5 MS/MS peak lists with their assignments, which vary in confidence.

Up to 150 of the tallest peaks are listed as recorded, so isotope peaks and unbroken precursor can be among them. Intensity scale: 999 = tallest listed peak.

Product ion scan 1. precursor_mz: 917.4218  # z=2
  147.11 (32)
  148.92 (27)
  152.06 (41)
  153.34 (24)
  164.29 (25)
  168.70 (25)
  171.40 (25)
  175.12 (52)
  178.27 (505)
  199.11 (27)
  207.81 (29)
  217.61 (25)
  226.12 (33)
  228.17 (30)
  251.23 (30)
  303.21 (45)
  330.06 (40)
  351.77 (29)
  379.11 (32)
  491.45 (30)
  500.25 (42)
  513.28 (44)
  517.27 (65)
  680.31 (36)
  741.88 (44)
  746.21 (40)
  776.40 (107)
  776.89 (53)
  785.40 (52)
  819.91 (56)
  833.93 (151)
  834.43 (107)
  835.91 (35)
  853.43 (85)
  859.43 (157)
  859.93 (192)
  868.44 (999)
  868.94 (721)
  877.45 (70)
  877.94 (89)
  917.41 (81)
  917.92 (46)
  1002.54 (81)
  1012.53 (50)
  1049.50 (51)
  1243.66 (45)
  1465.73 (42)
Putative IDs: not identified

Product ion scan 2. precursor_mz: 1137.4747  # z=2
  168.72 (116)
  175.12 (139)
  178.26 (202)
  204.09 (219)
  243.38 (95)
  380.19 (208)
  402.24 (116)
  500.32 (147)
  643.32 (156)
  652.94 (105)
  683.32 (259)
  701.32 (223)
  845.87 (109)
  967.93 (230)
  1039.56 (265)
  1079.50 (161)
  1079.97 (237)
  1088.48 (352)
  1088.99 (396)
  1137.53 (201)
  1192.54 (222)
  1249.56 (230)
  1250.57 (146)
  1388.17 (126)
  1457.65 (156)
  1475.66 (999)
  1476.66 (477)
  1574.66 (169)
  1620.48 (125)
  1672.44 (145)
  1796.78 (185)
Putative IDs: no peptide assigned

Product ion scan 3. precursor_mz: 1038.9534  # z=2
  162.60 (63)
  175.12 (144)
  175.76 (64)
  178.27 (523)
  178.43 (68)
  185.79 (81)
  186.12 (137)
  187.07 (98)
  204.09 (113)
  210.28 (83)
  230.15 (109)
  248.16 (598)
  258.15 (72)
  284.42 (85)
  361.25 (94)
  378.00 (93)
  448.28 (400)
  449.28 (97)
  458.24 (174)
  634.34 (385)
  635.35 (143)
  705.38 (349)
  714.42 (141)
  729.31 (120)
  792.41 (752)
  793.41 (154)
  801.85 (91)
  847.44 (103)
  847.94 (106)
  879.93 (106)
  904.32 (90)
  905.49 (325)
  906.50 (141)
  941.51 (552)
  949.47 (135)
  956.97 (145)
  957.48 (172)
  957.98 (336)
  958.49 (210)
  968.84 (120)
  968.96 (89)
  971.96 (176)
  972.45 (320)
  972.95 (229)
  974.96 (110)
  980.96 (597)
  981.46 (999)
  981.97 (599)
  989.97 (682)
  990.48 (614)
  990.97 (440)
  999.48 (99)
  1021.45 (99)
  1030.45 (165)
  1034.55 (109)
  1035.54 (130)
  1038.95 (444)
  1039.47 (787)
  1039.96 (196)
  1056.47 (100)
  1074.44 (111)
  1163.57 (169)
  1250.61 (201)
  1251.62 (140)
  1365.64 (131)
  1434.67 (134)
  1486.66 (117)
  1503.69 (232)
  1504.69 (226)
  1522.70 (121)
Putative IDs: {"GKGTNSS[Phospho]DSEELSAGESITK": "50%", "GKGTNS[Phospho]SDSEELSAGESITK": "45%"}
Labelled peaks (best match): 248.16 = y2 | 361.25 = y3 | 448.28 = y4 | 634.34 = y6 | 705.38 = y7 | 792.41 = y8 | 905.49 = y9 | 1034.55 = y10 | 1163.57 = y11 | 1250.61 = y12 | 1365.64 = y13 | 186.12 = b2 | 458.24 = b5 | 230.15 = y2-18 | 1434.67 = y14-98 | 729.31 = b8-98 | 1074.44 = b11-98 | 989.97 = precursor-98(2+) | 1030.45 = precursor-17(2+) | 1038.95 = precursor(2+) | 187.07 = internal GE | 449.28 = y4 13C | 635.35 = y6 13C | 793.41 = y8 13C | 906.50 = y9 13C | 990.48 = precursor-98(2+) 13C | 990.97 = precursor-98(2+) 13C2 | 1035.54 = y10 13C | 1039.47 = precursor(2+) 13C | 1039.96 = precursor(2+) 13C2 | 1251.62 = y12 13C

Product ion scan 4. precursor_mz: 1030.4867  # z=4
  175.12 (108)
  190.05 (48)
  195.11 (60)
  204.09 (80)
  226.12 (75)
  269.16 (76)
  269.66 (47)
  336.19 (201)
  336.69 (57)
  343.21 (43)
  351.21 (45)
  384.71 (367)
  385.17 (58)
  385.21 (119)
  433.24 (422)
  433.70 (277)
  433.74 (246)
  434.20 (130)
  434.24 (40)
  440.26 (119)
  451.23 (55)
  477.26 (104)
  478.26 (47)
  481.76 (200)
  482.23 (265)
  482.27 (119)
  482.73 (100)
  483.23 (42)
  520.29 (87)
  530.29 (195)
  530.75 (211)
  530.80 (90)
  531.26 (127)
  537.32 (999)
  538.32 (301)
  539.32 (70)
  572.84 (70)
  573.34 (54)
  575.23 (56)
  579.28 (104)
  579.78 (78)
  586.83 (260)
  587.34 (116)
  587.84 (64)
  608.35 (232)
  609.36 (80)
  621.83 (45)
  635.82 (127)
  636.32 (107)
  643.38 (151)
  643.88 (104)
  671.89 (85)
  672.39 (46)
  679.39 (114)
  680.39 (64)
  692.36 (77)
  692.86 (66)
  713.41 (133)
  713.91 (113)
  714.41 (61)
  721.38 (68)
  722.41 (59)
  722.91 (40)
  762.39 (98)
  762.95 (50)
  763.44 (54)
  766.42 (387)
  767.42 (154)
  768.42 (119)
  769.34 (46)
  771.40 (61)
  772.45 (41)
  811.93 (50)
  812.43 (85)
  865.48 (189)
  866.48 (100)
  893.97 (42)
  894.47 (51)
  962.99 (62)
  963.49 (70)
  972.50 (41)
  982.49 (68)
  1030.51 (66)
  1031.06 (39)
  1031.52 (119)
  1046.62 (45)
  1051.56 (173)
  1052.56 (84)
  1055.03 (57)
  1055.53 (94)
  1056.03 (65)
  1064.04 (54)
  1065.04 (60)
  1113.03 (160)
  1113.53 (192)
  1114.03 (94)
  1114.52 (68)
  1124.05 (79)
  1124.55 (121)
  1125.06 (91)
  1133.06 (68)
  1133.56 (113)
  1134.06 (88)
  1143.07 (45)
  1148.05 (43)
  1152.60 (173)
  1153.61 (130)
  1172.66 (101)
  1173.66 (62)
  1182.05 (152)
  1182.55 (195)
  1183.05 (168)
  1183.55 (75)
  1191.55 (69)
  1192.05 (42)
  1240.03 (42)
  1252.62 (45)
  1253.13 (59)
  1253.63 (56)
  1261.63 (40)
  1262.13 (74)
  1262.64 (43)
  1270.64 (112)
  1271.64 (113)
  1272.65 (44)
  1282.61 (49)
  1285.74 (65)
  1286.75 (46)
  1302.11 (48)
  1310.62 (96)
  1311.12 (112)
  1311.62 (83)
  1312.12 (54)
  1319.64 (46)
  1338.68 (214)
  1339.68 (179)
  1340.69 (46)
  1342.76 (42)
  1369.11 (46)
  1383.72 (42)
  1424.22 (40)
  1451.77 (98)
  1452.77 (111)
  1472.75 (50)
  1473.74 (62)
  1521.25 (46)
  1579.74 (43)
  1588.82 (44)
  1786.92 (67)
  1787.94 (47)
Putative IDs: {"GS[Phospho]PPRPPPPPPLLGTVSS[Phospho]PSSS[Phospho]PTHLWTGEVSAAPPPAR": "60%", "GS[Phospho]PPRPPPPPPLLGTVSS[Phospho]PS[Phospho]SSPTHLWTGEVSAAPPPAR": "10%", "GS[Phospho]PPRPPPPPPLLGTVSS[Phospho]PSS[Phospho]SPTHLWTGEVSAAPPPAR": "10%", "GS[Phospho]PPRPPPPPPLLGTVS[Phospho]SPSSS[Phospho]PTHLWTGEVSAAPPPAR": "5%"}
Labelled peaks (best match): 175.12 = y1 | 343.21 = y3 | 440.26 = y4 | 537.32 = y5 | 269.16 = y5(2+) | 608.35 = y6 | 679.39 = y7 | 766.42 = y8 | 1051.56 = y11 | 1152.60 = y12 | 1338.68 = y13 | 1451.77 = y14 | 1588.82 = y15 | 1786.92 = y17 | 893.97 = y17(2+) | 1113.03 = y21(2+) | 1240.03 = y23(2+) | 575.23 = b5 | 769.34 = b7 | 385.17 = b7(2+) | 433.70 = b8(2+) | 482.23 = b9(2+) | 530.75 = b10(2+) | 579.28 = b11(2+) | 1270.64 = b12 | 635.82 = b12(2+) | 1383.72 = b13 | 692.36 = b13(2+) | 771.40 = b15(2+) | 520.29 = y5-17 | 1064.04 = y21-98(2+) | 477.26 = b5-98 | 336.19 = b7-98(2+) | 768.42 = b8-98 | 384.71 = b8-98(2+) | 481.76 = b10-98(2+) | 1172.66 = b12-98 | 1252.62 = b12-18 | 586.83 = b12-98(2+) | 1285.74 = b13-98 | 643.38 = b13-98(2+) | 1342.76 = b14-98 | 671.89 = b14-98(2+) | 722.41 = b15-98(2+) | 762.39 = b15-18(2+) | 811.93 = b16-18(2+) | 195.11 = internal PP | 351.21 = internal PPR | 269.66 = y5(2+) 13C | 336.69 = b7-98(2+) 13C | 385.21 = b8-98(2+) 13C | 434.20 = b8(2+) 13C | 478.26 = b5-98 13C | 482.27 = b10-98(2+) 13C | 482.73 = b9(2+) 13C | 483.23 = b9(2+) 13C2 | 531.26 = b10(2+) 13C | 538.32 = y5 13C | 539.32 = y5 13C2 | 579.78 = b11(2+) 13C | 587.34 = b12-98(2+) 13C | 587.84 = b12-98(2+) 13C2 | 609.36 = y6 13C | 636.32 = b12(2+) 13C | 643.88 = b13-98(2+) 13C | 672.39 = b14-98(2+) 13C | 680.39 = y7 13C | 692.86 = b13(2+) 13C | 722.91 = b15-98(2+) 13C | 767.42 = y8 13C | 812.43 = b16-18(2+) 13C | 894.47 = y17(2+) 13C | 1052.56 = y11 13C | 1113.53 = y21(2+) 13C | 1114.03 = y21(2+) 13C2 | 1114.52 = y21(2+) 13C3 | 1153.61 = y12 13C | 1173.66 = b12-98 13C | 1253.63 = b12-18 13C | 1271.64 = b12 13C | 1272.65 = b12 13C2 | 1286.75 = b13-98 13C | 1339.68 = y13 13C | 1340.69 = y13 13C2 | 1452.77 = y14 13C | 1787.94 = y17 13C

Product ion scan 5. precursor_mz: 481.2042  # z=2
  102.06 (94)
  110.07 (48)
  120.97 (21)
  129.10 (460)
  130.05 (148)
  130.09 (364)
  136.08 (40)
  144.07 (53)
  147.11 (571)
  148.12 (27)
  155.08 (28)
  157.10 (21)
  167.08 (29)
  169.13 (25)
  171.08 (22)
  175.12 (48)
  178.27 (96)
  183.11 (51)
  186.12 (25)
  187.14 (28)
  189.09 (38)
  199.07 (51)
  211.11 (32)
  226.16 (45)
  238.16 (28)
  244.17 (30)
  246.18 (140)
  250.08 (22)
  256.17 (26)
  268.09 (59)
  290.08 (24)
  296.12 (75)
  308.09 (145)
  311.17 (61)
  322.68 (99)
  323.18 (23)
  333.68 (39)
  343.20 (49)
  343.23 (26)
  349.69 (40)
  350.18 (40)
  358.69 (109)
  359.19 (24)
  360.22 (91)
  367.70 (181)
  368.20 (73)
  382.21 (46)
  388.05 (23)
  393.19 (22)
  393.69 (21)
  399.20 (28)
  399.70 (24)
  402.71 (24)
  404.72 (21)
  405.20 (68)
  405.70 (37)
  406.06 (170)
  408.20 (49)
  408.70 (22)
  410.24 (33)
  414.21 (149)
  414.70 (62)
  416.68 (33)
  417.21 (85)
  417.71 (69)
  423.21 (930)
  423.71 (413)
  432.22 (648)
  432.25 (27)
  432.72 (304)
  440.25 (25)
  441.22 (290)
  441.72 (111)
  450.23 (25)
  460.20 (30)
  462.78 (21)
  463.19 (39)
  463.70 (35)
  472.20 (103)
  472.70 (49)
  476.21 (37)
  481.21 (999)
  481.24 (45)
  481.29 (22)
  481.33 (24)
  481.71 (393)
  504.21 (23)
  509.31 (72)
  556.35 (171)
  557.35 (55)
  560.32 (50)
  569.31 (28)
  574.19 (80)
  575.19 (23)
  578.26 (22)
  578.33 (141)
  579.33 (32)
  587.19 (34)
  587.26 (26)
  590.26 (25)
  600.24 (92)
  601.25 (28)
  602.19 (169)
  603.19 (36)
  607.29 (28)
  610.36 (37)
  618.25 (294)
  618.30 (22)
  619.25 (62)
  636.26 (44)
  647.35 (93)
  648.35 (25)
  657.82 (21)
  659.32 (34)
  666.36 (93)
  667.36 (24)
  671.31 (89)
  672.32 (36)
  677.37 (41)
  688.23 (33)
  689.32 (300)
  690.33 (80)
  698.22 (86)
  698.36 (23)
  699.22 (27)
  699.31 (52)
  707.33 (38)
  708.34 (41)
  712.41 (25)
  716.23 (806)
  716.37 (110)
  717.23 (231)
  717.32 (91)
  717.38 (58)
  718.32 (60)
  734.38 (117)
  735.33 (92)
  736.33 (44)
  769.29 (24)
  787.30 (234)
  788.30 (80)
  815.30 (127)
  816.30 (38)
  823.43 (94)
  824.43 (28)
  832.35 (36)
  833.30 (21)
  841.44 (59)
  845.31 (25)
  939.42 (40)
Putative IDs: unknown

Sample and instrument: The study covers Saccharomyces cerevisiae and Homo sapiens. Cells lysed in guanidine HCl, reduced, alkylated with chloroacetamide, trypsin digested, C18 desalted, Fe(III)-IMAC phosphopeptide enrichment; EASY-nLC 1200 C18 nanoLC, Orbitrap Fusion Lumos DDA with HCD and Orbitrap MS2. The instrument in this experiment was Orbitrap Fusion Lumos.